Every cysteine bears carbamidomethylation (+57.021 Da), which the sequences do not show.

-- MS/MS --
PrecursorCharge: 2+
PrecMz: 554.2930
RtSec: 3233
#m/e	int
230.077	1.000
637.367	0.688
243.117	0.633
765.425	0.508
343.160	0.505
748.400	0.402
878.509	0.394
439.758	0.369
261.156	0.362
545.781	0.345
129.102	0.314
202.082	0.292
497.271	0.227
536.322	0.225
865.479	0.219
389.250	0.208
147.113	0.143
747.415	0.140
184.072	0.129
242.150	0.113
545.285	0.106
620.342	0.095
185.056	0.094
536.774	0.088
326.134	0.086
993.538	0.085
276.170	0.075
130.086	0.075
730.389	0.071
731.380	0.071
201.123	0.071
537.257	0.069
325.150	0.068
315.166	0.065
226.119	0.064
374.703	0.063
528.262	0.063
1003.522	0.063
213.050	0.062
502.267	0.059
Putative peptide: NDLQTFKNK - 99%
Formula: C48H78N14O16; Explained intensity: 81%; Bonds covered: 8 of 8; Observed mass: 1106.571 Da
Interpreted peaks:
y(1)-H2O 129.102
y(1)-NH3 130.086
y(1) 147.113
a(2) 202.082
b(2)-NH3 213.050
b(2) 230.077
internal LQ 242.150
y(2) 261.156
internal FK 276.170
a(3) 315.166
b(3)-H2O 325.150
b(3)-NH3 326.134
b(3) 343.160
y(6)-NH3^2 374.703
y(3) 389.250
y(7)^2 439.758
y(8)^2 497.271
y(4) 536.322
p-H2O^2 545.285
p-NH3^2 545.781
y(5)-NH3 620.342
y(5) 637.367
y(6)-H2O 747.415
y(6)-NH3 748.400
y(6) 765.425
y(7) 878.509
y(8) 993.538

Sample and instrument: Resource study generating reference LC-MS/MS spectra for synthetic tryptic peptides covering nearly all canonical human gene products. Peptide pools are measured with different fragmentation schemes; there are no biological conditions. Sample details: run type: standard. Note that fragmentation was by HCD. The sample consists of synthetic peptides.